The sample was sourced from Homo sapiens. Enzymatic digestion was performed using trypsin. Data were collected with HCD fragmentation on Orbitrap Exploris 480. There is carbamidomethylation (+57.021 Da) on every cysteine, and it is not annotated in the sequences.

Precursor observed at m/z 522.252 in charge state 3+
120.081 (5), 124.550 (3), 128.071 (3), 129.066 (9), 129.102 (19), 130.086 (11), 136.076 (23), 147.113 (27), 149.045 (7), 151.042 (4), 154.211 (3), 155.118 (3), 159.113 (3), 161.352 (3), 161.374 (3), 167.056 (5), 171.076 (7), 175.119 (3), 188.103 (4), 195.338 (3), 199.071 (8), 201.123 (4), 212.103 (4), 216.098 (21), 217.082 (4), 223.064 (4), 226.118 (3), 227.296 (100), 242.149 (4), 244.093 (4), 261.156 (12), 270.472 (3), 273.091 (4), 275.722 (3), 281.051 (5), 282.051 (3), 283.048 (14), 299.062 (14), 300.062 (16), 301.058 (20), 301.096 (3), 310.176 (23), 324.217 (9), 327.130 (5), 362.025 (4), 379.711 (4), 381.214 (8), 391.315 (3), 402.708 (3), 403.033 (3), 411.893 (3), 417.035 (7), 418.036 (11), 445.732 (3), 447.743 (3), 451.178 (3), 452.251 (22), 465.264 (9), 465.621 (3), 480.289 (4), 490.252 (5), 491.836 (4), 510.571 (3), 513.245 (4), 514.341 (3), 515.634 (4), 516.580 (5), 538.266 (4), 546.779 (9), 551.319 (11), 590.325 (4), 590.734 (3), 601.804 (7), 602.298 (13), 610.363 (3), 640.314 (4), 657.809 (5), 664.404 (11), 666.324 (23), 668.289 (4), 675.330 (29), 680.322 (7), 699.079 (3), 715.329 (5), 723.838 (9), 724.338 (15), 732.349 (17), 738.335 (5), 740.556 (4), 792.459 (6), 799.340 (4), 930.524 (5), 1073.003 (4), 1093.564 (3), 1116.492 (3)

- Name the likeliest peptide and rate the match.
  TNEQM[Dioxidation]HQLVAAYK (good)

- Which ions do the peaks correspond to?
  y1-H2O at 129.102; y1-NH3 at 130.086; imm(Y) at 136.076; y1 at 147.113; a2 at 188.103; b2-NH3 at 199.071; b2 at 216.098; internal-VAA at 242.149; y2 at 310.176; b3-H2O at 327.130; y3 at 381.214; b7(2+) at 451.178; y4 at 452.251; y8(2+) at 465.264; precursor-NH3(3+) at 516.580; y9-NH3(2+) at 538.266; y9(2+) at 546.779; y5 at 551.319; y10-NH3(2+) at 602.298; y6 at 664.404; y11-H2O(2+) at 666.324; y11(2+) at 675.330; y12-NH3(2+) at 723.838; y12-NH3(2+) 13C at 724.338; y12(2+) at 732.349; y7 at 792.459

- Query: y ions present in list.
  y1, y2, y3, y4, y5, y6, y7, y8, y9, y11 and y12.

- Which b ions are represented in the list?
  b2 and b7.

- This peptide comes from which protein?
  Annexin A6 (ANXA6, P08133), residues 123 to 135.

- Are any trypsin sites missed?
  The peptide contains none.